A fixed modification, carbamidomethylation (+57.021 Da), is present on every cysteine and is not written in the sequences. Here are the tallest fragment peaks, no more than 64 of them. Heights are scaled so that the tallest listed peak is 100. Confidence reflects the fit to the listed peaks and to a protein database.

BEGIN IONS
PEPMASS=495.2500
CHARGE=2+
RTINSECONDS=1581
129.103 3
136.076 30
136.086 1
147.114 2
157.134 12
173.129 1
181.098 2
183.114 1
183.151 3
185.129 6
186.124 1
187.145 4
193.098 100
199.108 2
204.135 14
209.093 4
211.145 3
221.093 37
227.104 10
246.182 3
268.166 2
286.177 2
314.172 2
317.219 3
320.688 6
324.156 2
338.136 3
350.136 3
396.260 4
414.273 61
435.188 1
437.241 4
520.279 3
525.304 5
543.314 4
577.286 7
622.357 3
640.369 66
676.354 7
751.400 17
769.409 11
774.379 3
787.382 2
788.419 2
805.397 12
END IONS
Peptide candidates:
1) GYEPEPLGK 0.99
Mods: none
Calculated monoisotopic mass: 988.4866 Da
Explained intensity: 84%
Backbone bonds with an ion: 7 of 8
Protein: Induced myeloid leukemia cell differentiation protein Mcl-1 (MCL1, Q07820)
Position in protein: 128-136
Residues the ladder does not order: G1-Y2
Fragment ions: y(1)-18 (129.103), Imm-Y (136.076), y(1) (147.114), internal PL-28 (183.151), y(2)-18 (186.124), a(2) (193.098), internal EP-28 (199.108), y(2) (204.135), internal EP-18 (209.093), internal PL (211.145), b(2) (221.093), internal EP (227.104), internal PLG (268.166), y(3) (317.219), y(6)^2 (320.688), internal PEP (324.156), b(3) (350.136), y(4)-18 (396.260), y(4) (414.273), internal PEPL (437.241), y(5)-18 (525.304), y(5) (543.314), y(6)-18 (622.357), y(6) (640.369), y(7)-18 (751.400), y(7) (769.409)

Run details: Species of origin: Homo sapiens. The spectra were recorded with HCD fragmentation.